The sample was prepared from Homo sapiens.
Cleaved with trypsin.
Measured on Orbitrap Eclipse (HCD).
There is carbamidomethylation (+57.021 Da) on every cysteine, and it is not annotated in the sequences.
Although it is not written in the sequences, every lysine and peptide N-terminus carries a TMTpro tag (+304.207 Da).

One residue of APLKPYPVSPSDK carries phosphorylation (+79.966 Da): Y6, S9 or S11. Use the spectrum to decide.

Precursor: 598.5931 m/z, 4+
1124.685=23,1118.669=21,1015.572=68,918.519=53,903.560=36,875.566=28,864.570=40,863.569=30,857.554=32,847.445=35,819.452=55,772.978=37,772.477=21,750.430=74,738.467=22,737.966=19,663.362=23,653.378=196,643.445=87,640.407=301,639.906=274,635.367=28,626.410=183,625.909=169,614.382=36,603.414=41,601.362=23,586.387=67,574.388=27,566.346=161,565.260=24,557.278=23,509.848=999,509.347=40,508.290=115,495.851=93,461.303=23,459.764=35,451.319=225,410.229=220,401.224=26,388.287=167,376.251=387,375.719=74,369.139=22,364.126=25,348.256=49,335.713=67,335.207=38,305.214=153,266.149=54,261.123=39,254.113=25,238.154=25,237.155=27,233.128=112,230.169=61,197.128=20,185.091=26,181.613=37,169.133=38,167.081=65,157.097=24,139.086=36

y(4)^2 at 375.719, y(3) at 653.378 and y(4) at 750.430 can be explained by S9 but not by S11. Putting the modification on S9 matches y(7)^2 at 557.278, b(6)^2 at 639.906 and b(8)^2 at 737.966; putting it on Y6 does not. Position of the modification: S9. Written out: APLKPYPVS[Phospho]PSDK.

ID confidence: high
Annotated peaks: 157.097 = int(PS-CO); 167.081 = int(PS-H2O); 169.133 = int(PV-CO); 185.091 = int(PS); 197.128 = int(PV); 233.128 = int(PY-CO); 261.123 = int(PY); 305.214 = tag ion; 348.256 = a(1); 364.126 = int(PVS[Phospho]); 375.719 = y(4)^2; 376.251 = b(1); 410.229 = y(5)-H3PO4^2; 451.319 = y(1); 459.764 = y(6)-H3PO4^2; 508.290 = y(7)-H3PO4^2; 509.848 = b(4)^2; 557.278 = y(7)^2; 566.346 = y(2); 586.387 = b(3); 635.367 = y(3)-H2O; 639.906 = b(6)^2; 640.407 = b(6)^2+i; 643.445 = int(PLK); 653.378 = y(3); 737.966 = b(8)^2; 738.467 = b(8)^2+i; 750.430 = y(4); 772.477 = b(9)-H3PO4^2; 772.978 = b(9)-H3PO4^2+i; 819.452 = y(5)-H3PO4; 903.560 = int(PLKPY); 918.519 = y(6)-H3PO4; 1015.572 = y(7)-H3PO4